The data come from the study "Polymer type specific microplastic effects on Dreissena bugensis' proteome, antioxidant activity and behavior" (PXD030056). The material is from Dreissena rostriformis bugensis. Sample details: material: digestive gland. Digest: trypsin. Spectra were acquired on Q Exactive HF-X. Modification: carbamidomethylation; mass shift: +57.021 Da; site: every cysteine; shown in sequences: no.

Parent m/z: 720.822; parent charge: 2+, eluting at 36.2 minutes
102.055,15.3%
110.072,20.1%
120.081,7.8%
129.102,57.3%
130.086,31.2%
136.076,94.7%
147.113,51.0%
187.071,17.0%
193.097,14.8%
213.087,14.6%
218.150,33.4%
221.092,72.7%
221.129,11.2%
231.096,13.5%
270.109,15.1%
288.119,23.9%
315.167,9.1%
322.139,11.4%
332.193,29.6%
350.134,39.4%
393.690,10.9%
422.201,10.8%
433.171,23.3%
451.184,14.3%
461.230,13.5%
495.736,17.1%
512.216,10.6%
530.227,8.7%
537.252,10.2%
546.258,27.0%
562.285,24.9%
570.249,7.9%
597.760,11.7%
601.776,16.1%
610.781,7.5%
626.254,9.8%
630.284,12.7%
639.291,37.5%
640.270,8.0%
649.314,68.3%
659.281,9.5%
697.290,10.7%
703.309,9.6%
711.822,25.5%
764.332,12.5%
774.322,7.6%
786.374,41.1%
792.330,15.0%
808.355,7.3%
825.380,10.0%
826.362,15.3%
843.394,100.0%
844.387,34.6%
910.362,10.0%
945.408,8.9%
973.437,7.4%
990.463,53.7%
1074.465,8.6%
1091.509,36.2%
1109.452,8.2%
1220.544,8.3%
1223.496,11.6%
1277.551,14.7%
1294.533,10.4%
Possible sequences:
- YGETFGHSTENAK, probability 99%
Modifications: none
Elemental formula: C62H89N17O23
Calculated monoisotopic mass: 1439.6317 Da
Cleavages seen: 12 of 12
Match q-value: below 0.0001
Observed mass: 1439.629 Da
Labelled peaks:
- 102.055: imm. E
- 110.072: imm. H
- 120.081: imm. F
- 129.102: y1-H2O
- 130.086: y1-NH3
- 136.076: imm. Y
- 147.113: y1
- 187.071: int GE
- 193.097: a2
- 213.087: int ET-H2O
- 218.150: y2
- 221.092: b2
- 231.096: int ET
- 270.109: int GET-H2O
- 288.119: int GET
- 315.167: y3-NH3
- 322.139: a3
- 332.193: y3
- 350.134: b3
- 393.690: y7++
- 422.201: y8++
- 433.171: b4-H2O
- 451.184: b4
- 461.230: y4
- 495.736: y9++
- 537.252: y10-H2O++
- 546.258: y10++
- 562.285: y5
- 601.776: y11-H2O++
- 610.781: y11++
- 630.284: y12-H2O++
- 639.291: y12++
- 649.314: y6
- 711.822: parent-H2O++
- 764.332: a7
- 774.322: b7-H2O
- 786.374: y7
- 792.330: b7
- 825.380: y8-H2O
- 826.362: y8-NH3
- 843.394: y8
- 973.437: y9-NH3
- 990.463: y9
- 1091.509: y10
- 1109.452: b10
- 1220.544: y11
- 1223.496: b11
- 1294.533: b12